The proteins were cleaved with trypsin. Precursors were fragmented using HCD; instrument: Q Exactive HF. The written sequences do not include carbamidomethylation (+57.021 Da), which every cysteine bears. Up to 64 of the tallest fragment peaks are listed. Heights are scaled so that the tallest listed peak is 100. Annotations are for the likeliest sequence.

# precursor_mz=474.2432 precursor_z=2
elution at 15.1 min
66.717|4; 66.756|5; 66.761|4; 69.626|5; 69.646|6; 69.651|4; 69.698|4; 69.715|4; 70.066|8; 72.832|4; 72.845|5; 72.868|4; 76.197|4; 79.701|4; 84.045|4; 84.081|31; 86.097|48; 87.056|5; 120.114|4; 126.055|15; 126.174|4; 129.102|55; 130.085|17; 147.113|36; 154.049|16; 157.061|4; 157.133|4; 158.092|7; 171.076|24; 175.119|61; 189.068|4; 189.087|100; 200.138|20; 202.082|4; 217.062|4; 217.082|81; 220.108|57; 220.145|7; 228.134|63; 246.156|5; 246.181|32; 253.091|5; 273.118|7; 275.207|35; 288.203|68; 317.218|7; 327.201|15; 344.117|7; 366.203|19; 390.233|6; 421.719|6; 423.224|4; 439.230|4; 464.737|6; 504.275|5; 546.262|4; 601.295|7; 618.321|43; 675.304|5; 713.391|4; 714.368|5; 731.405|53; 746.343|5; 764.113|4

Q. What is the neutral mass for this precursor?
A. Taking the proton mass 1.00728 off the m/z and then multiplying by 2 gives 946.472 Da.

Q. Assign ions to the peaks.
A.
| m/z | ion |
|---|---|
| 147.113 | y1+ +K |
| 275.207 | y2+ +K |
| 390.233 | y3+ +D |
| 504.275 | y4+ +N |
| 618.321 | y5+ +N |
| 731.405 | y6+ +L |
| 366.203 | y6++ |
| 217.082 | b2+ +SE |
| 129.102 | y1-H2O+ |
| 130.085 | y1-NH3+ |
| 601.295 | y5-NH3+ |
| 713.391 | y6-H2O+ |
| 714.368 | y6-NH3+ |
| 421.719 | y7-H2O++ |
| 189.087 | a2+ |
| 200.138 | int(LN-CO) |
| 228.134 | int(LN) |
| 344.117 | int(NND) |
| 84.045 | E-H2O immonium |
| 84.081 | K-NH3 immonium |
| 86.097 | L/I immonium |
| 87.056 | N immonium |

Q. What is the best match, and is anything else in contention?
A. {"SELNNDKK": "firm"}

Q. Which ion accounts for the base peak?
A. Peak at m/z 189.087, assigned a2+: the first 2 residues (SE), charge 1+, minus CO.